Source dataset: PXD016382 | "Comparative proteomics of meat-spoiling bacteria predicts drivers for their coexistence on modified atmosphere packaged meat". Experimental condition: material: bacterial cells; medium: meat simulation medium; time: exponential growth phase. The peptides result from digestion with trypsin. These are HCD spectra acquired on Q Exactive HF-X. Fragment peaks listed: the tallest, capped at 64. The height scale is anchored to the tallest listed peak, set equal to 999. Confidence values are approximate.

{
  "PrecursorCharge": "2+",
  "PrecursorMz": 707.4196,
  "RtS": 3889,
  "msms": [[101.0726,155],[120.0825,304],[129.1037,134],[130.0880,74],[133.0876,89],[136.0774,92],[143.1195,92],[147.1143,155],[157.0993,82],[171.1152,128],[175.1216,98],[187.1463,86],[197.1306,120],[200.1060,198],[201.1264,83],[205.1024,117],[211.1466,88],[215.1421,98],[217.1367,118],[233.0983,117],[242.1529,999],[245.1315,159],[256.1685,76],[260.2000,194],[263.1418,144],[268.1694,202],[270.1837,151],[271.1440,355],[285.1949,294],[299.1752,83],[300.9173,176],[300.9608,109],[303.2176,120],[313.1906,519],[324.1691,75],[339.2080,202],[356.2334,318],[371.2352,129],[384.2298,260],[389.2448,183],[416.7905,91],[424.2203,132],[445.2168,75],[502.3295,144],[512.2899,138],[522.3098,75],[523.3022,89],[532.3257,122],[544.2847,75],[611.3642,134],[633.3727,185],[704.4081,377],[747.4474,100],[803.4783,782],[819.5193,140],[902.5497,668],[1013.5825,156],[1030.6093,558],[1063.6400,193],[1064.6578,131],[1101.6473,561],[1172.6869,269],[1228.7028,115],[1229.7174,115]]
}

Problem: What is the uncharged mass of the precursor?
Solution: Applying (m/z − 1.00728) × 2 yields 1412.825 Da.

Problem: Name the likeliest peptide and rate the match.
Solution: AGLAAQVVAMIELK [0.99]

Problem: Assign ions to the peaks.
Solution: 101.0726 a2 | 129.1037 y1-H2O | 130.0880 y1-NH3 | 143.1195 internal GL-CO | 147.1143 y1 | 171.1152 internal GL | 200.1060 internal AQ | 242.1529 b3 | 256.1685 internal LAA | 260.2000 y2 | 270.1837 internal VVA | 271.1440 internal AAQ | 285.1949 a4 | 299.1752 internal AQV | 313.1906 b4 | 356.2334 a5 | 371.2352 y3-H2O | 384.2298 b5 | 389.2448 y3 | 445.2168 internal AMIE | 502.3295 y4 | 512.2899 b6 | 611.3642 b7 | 633.3727 y5 | 704.4081 y6 | 803.4783 y7 | 902.5497 y8 | 1013.5825 y9-NH3 | 1030.6093 y9 | 1101.6473 y10 | 1172.6869 y11

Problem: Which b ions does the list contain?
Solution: b3, b4, b5, b6 and b7.

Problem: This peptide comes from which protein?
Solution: Probable succinyl-diaminopimelate desuccinylase (RAK27_11015, A0AAW9K3S5, Carnobacterium maltaromaticum), residues 108 to 121 (shared; other genes: 7).

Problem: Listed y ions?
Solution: y1, y2, y3, y4, y5, y6, y7, y8, y9, y10 and y11.

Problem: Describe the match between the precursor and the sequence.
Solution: The mass error is +13.1 ppm, as the calculated m/z is 707.4103.